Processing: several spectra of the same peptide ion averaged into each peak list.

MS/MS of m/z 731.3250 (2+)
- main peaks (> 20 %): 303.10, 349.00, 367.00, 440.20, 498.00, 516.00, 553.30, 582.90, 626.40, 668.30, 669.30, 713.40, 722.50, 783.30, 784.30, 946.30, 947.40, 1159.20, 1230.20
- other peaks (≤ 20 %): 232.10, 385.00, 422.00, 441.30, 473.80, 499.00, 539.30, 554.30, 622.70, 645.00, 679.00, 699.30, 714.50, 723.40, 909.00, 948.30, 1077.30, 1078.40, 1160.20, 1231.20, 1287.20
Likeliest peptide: Q[-17.0265]VSSMYDDLHAGR
Confidence in the match: near certain, 99%
Modifications: cyclisation to pyroglutamate on Q1
Calculated mass: 1460.6354 Da
Matched intensity: 90%
Bond coverage: 11 of 12
From protein: Ureidoglycolate dehydrogenase (NAD(+)) (allD, P77555)
Location: 247-259
Stretches of unproven order: Q1-V2
Fragment ions: 946.30 -> y8; 722.50 -> prec-H2O++; 783.30 -> y7; 440.20 -> y4; 668.30 -> y6; 553.30 -> y5; 626.40 -> y11++; 947.40 -> y8 isotope; 498.00 -> b5-H2O; 303.10 -> y3; 1159.20 -> b10; 582.90 -> y10++; 367.00 -> b4-H2O; 1230.20 -> b11; 784.30 -> y7 isotope; 516.00 -> b5; 669.30 -> y6 isotope; 679.00 -> b6; 539.30 -> y9++; 385.00 -> b4; 1160.20 -> b10 isotope; 1077.30 -> y9; 422.00 -> y4-H2O; 1231.20 -> b11 isotope; 554.30 -> y5 isotope; 441.30 -> y4 isotope; 232.10 -> y2; 473.80 -> y8++; 1287.20 -> b12; 909.00 -> b8; 1078.40 -> y9 isotope

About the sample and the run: The sample originates from Escherichia coli. Which fragmentation method? CID. Low-resolution MS/MS; allow 0.5 m/z on fragment masses.